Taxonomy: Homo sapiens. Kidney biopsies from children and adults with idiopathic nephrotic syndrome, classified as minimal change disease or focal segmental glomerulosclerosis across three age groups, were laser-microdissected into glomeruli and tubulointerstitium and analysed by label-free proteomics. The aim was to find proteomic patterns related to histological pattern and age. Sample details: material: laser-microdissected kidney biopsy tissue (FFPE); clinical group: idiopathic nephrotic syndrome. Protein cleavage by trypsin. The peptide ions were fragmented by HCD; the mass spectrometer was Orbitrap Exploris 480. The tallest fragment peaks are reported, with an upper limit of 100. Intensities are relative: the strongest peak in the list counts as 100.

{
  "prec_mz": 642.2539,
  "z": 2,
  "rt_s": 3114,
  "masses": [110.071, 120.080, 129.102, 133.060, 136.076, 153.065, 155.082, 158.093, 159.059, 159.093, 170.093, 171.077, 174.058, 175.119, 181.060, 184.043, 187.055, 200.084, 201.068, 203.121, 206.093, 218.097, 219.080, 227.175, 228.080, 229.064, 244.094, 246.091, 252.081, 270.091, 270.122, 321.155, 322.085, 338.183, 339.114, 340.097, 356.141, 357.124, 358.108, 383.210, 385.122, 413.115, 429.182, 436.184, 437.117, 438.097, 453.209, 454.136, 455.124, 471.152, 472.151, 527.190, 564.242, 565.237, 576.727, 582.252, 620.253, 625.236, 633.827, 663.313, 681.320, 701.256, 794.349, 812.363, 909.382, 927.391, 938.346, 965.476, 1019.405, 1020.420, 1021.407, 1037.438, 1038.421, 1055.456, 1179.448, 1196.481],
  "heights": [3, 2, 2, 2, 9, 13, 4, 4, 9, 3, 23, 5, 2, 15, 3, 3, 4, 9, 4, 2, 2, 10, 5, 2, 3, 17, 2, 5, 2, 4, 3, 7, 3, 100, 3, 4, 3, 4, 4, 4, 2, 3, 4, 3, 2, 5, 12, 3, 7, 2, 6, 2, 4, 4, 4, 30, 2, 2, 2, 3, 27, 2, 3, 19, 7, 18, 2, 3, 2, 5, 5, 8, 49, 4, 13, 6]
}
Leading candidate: NMQ[Ammonia-loss]DMVEDYR (confidence 75%)
Neutral mass: 1282.493 Da
Assignments:
175.119 y1
338.183 y2
453.209 y3
582.252 y4
681.320 y5
812.363 y6
927.391 y7
1038.421 y8
246.091 b2
357.124 b3
472.151 b4
158.093 y1-NH3
321.155 y2-NH3
436.184 y3-NH3
564.242 y4-H2O
663.313 y5-H2O
794.349 y6-H2O
909.382 y7-H2O
1020.420 y8-H2O
1021.407 y8-NH3
576.727 y9-NH3++
228.080 b2-H2O
229.064 b2-NH3
339.114 b3-H2O
340.097 b3-NH3
454.136 b4-H2O
455.124 b4-NH3
218.097 a2
358.108 MQ[Ammonia-loss]D internal
136.076 imm(Y)